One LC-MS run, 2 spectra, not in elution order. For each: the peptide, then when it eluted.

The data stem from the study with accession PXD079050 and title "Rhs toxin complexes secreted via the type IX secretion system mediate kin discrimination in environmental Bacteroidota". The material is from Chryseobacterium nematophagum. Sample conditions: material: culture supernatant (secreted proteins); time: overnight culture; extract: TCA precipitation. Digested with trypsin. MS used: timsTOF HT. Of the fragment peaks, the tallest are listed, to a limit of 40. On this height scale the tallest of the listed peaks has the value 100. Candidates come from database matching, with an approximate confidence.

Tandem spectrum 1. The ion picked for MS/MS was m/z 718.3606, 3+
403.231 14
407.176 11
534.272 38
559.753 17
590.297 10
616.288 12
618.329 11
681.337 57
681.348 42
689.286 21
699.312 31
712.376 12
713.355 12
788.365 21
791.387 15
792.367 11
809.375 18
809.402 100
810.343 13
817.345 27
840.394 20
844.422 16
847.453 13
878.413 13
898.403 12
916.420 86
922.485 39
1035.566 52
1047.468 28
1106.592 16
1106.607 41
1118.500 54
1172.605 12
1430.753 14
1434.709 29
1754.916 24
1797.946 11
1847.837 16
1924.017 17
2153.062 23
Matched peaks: 403.23 (y(4)); 534.27 (y(5) +M); 681.34 (y(6) +F); 809.40 (y(7) +Q); 922.49 (y(8) +L); 1035.57 (y(9) +L); 1106.61 (y(10) +A); 788.37 (b(8)); 916.42 (b(9) +Q); 1047.47 (b(10) +M); 1118.50 (b(11) +A); 792.37 (y(7)-NH3); 699.31 (b(7)-H2O); 898.40 (b(9)-H2O); 2153.06 (p); 407.18 (QFM internal)
Peptide call: VAMQDATAQMALLQFMQAGK
P(correct): 99%
Not ruled out: n/a
Elution time: 60.4 minutes

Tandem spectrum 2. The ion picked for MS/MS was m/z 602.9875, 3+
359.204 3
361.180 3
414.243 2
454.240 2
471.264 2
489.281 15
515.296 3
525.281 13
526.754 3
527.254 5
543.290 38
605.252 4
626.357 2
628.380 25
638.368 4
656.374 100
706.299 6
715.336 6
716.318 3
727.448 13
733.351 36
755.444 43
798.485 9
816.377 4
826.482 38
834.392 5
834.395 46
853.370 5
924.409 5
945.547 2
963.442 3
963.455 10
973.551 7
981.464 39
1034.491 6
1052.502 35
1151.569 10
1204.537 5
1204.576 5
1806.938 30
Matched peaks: 489.28 (y(4)); 733.35 (y(6) +ED); 834.40 (y(7) +T); 981.46 (y(8) +F); 1052.50 (y(9) +A); 526.75 (y(9)++); 1151.57 (y(10) +V); 359.20 (b(3) +RTT); 543.29 (b(5) +PS); 656.37 (b(6) +I); 755.44 (b(7) +V); 826.48 (b(8) +A); 973.55 (b(9) +F); 414.24 (y(3)-H2O); 471.26 (y(4)-H2O); 715.34 (y(6)-H2O); 716.32 (y(6)-NH3); 816.38 (y(7)-H2O); 963.46 (y(8)-H2O); 1034.49 (y(9)-H2O); 525.28 (b(5)-H2O); 638.37 (b(6)-H2O); 515.30 (a(5)); 628.38 (a(6)); 727.45 (a(7)); 798.49 (a(8)); 1806.94 (p)
Peptide call: RTTPSIVAFTEDGERK
P(correct): 99%
Not ruled out: n/a
Elution time: 29.7 minutes